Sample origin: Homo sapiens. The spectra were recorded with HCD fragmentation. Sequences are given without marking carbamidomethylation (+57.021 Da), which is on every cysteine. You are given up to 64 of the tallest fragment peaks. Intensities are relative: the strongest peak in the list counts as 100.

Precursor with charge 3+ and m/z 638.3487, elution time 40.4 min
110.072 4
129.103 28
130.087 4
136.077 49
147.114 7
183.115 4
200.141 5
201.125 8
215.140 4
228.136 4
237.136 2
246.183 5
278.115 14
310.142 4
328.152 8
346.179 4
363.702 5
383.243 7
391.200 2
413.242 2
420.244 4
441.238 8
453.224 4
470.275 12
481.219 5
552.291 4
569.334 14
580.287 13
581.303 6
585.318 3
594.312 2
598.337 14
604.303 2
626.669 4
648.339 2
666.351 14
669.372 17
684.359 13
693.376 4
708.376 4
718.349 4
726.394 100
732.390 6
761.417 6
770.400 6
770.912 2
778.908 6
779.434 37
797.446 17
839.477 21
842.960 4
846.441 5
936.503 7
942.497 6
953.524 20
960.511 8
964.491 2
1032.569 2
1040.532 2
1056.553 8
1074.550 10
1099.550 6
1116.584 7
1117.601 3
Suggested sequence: EVKPTEIYNLGAQSHVK
Estimated confidence: 0.99
Mods: none
Formula: C85H137N23O27
Calculated monoisotopic mass: 1912.0054 Da
Share of listed intensity explained: 85%
Backbone bonds with an ion: 13 of 16
From protein: GDP-mannose 4,6 dehydratase (GMDS, O60547)
Protein positions: 99-115
Protein's organism: Homo sapiens
Measured neutral mass: 1912.024 Da
Residues the ladder does not order: E1-V2, P4-E6
Marked peaks:
110.072 4 immonium H
129.103 28 y1-H2O
130.087 4 y1-NH3
136.077 49 immonium Y
147.114 7 y1
183.115 4 ?
200.141 5 int(NL-CO)
201.125 8 a2
215.140 4 ?
228.136 4 int(NL)
237.136 2 int(HV)
246.183 5 y2
278.115 14 int(YN)
310.142 4 int(PTE-H2O)
328.152 8 int(PTE)
346.179 4 ?
363.702 5 y7^2+
383.243 7 y3
391.200 2 int(IYN)
413.242 2 ?
420.244 4 y8^2+
441.238 8 int(PTEI)
453.224 4 ?
470.275 12 y4
481.219 5 ?
552.291 4 ?
569.334 14 ?
580.287 13 ?
581.303 6 y5-NH3
585.318 3 b10-H2O^2+
594.312 2 ?
598.337 14 y5
604.303 2 int(PTEIY)
626.669 4 ?
648.339 2 ?
666.351 14 b6-H2O
669.372 17 y6
684.359 13 b6
693.376 4 ?
708.376 4 y7-H2O
718.349 4 int(PTEIYN)
726.394 100 y7
732.390 6 ?
761.417 6 ?
770.400 6 y14-NH3^2+
770.912 2 ?
778.908 6 y14^2+
779.434 37 b7-H2O
797.446 17 b7
839.477 21 y8
842.960 4 y15^2+
846.441 5 ?
936.503 7 y9-NH3
942.497 6 b8-H2O
953.524 20 y9
960.511 8 b8
964.491 2 ?
1032.569 2 ?
1040.532 2 ?
1056.553 8 b9-H2O
1074.550 10 b9
1099.550 6 y10-NH3
1116.584 7 y10
1117.601 3 ?